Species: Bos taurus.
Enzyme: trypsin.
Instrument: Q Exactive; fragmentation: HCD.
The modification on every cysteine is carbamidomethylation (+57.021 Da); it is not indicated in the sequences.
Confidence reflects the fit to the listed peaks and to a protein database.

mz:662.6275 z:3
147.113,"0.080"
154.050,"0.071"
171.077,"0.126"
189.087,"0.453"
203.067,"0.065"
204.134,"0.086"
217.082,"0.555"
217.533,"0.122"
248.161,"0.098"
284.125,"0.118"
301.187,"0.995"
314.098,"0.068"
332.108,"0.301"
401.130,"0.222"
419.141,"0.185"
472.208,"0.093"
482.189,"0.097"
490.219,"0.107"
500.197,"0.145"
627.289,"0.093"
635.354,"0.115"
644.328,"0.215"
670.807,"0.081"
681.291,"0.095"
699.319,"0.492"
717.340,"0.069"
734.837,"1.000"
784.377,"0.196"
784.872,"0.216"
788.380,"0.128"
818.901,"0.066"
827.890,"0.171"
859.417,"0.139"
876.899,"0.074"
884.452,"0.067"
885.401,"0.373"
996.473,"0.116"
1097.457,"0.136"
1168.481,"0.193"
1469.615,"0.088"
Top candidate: SEDSVAGSGAEHAASEAEPGK [99%]
Monoisotopic mass: 1984.8610 Da | Precursor mass error: -0.2 ppm | Explained intensity: 78% | Backbone bonds with an ion: 14 of 20 | Protein: A-kinase anchoring protein 12 (AKAP12, A0A3Q1MSB2) | Protein positions: 755-775 | Residues the ladder does not order: S1-E2, G9-E11, S15-E18
Assigned peaks:
y1 147.11
a2 189.09
int DS 203.07
y2 204.13
b2 217.08
int EPG 284.13
y3 301.19
b3-H2O 314.10
b3 332.11
b4-H2O 401.13
b4 419.14
b5-H2O 500.20
y13^2 627.29
y14^2 670.81
y15^2 699.32
y7 717.34
y16^2 734.84
y17^2 784.38
y17^2 iso1 784.87
y8 788.38
y18^2 827.89
y9 859.42
y19^2 885.40
y10 996.47